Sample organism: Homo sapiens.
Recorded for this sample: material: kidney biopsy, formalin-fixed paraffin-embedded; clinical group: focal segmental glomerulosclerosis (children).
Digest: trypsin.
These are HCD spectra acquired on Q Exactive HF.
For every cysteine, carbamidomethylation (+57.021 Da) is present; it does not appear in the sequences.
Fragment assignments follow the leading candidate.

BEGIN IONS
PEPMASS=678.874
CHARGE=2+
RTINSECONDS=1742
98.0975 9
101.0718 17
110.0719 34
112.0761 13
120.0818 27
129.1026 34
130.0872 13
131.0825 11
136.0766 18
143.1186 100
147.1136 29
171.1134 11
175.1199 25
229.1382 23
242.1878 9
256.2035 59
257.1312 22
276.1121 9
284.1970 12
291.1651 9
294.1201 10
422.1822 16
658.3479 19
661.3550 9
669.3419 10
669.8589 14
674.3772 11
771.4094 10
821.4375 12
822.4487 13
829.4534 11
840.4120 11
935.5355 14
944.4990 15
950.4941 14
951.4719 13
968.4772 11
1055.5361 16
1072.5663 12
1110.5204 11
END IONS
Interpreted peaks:
147.1136	y1 +K
291.1651	y3 +GS
294.1201	b2 +[+27.9949]-QH
422.1822	b3 +Q
129.1026	y1-H2O
130.0872	y1-NH3
276.1121	b2-H2O
669.8589	parent-H2O(2+)
101.0718	imm Q
110.0719	imm H
136.0766	imm Y
First choice: [+27.9949]-QHQLYVGVLGSK, 40%